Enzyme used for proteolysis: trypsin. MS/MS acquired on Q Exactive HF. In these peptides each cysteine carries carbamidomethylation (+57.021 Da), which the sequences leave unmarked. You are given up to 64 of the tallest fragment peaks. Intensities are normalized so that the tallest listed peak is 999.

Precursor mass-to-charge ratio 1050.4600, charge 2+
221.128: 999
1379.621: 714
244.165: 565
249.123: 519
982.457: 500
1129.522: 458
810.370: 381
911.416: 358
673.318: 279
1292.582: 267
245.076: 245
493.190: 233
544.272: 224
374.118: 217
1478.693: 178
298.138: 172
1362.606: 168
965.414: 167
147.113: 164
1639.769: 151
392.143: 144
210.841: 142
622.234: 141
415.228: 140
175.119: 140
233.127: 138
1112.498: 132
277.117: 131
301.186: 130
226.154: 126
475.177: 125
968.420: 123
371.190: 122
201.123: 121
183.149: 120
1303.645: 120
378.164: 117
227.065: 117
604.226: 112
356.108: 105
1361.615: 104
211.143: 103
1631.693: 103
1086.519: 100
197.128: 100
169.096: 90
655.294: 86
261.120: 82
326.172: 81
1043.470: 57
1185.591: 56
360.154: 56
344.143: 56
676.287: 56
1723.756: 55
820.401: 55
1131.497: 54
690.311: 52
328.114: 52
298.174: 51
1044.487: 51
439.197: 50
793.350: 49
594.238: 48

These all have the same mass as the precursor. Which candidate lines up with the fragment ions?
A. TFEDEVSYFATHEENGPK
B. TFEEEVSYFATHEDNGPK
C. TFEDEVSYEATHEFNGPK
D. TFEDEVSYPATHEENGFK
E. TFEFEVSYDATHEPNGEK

A, peptide TFEDEVSYFATHEENGPK. How many b and y ions does each candidate match? 18 for A, 6 for B, 13 for C, 10 for D and 8 for E.

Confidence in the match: confident
Fragment annotation: y1+ (147.113), a2+ (221.128), y2-H2O+ (226.154), int(ED-H2O) (227.065), y2+ (244.165), int(ED) (245.076), b2+ (249.123), int(FE) (277.117), y3+ (301.186), int(DEV) (344.143), int(EDE-H2O) (356.108), b3-H2O+ (360.154), int(EDE) (374.118), b3+ (378.164), int(FED) (392.143), y4+ (415.228), b4-H2O+ (475.177), b4+ (493.190), y5+ (544.272), a5+ (594.238), b5-H2O+ (604.226), b5+ (622.234), y6-H2O+ (655.294), y6+ (673.318), y12++ (690.311), y7-NH3+ (793.350), y7+ (810.370), y8+ (911.416), y9-NH3+ (965.414), b17-H2O++ (968.420), y9+ (982.457), y10-NH3+ (1112.498), y10+ (1129.522), y11+ (1292.582), y12-H2O+ (1361.615), y12-NH3+ (1362.606), y12+ (1379.621), y13+ (1478.693)